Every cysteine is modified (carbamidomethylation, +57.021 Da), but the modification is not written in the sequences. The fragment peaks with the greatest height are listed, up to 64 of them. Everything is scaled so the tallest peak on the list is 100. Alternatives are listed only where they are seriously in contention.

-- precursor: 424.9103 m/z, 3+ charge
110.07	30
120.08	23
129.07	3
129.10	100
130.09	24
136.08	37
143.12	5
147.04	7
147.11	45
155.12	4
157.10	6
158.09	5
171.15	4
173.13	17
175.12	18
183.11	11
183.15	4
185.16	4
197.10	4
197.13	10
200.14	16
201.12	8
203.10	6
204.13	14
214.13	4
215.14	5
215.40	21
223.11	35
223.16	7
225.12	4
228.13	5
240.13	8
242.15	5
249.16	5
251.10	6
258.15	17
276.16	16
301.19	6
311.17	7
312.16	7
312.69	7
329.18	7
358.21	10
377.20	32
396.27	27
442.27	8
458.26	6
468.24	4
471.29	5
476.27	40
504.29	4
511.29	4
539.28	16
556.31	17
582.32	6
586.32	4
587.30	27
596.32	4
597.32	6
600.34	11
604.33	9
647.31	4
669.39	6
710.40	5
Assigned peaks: y1-18 = 129.10, y1-17 = 130.09, y1 = 147.11, b2-17 = 183.11, b2 = 200.14, y2-18 = 258.15, y2 = 276.16, a3 = 301.19, b3-18 = 311.17, b3-17 = 312.16, b3 = 329.18, y3 = 377.20, b4 = 442.27, y4-18 = 458.26, y4 = 476.27, b5-17 = 539.28, b5 = 556.31, y5-18 = 586.32, y5-17 = 587.30, y5 = 604.33, b6 = 669.39
Peptide call: AKEINLQVTEK
Match probability: 99%
PTMs: none; Monoisotopic mass: 1271.7085 Da; Precursor mass error: +0.4 ppm; Bonds covered: 9 of 10; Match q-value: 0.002; Source protein: Clp R domain-containing protein (LOC100825356, I1ITH3); Taxon: Brachypodium distachyon; Neutral mass: 1271.709 Da

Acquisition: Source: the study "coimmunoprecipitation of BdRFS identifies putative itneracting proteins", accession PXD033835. The specimen is from Brachypodium distachyon. The sample: material: leaf; health: healthy; extract: co-immunoprecipitation eluate, in-gel trypsin digest. Peptides were produced with trypsin as the protease. The measurements were made on Q Exactive HF. Peaks come from MaxQuant's processed lists, in which most multiply charged fragments are given as 1+.